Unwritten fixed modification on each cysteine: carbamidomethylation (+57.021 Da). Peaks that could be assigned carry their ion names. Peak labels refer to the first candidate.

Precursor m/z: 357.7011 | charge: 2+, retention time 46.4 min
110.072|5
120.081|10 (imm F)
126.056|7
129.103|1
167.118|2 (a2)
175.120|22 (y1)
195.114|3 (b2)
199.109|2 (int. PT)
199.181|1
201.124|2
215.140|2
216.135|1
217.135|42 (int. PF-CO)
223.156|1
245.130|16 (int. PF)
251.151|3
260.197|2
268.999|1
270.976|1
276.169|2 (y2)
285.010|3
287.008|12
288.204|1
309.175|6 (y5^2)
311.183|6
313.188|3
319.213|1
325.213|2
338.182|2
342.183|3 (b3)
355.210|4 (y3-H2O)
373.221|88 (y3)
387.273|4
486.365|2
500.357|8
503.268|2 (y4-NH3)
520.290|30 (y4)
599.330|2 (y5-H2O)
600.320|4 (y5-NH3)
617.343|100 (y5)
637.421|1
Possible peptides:
#1 PPFPTR (prob. 0.99)
Chemical formula: C34H51N9O8 | Monoisotopic mass: 713.3861 Da | Mass error: +2.2 ppm | From protein: Probable bifunctional dTTP/UTP pyrophosphatase/methyltransferase protein (ASMTL, O95671) | Precursor neutral mass: 713.388 Da

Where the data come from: Source organism: Homo sapiens. For these spectra the fragmentation method was HCD.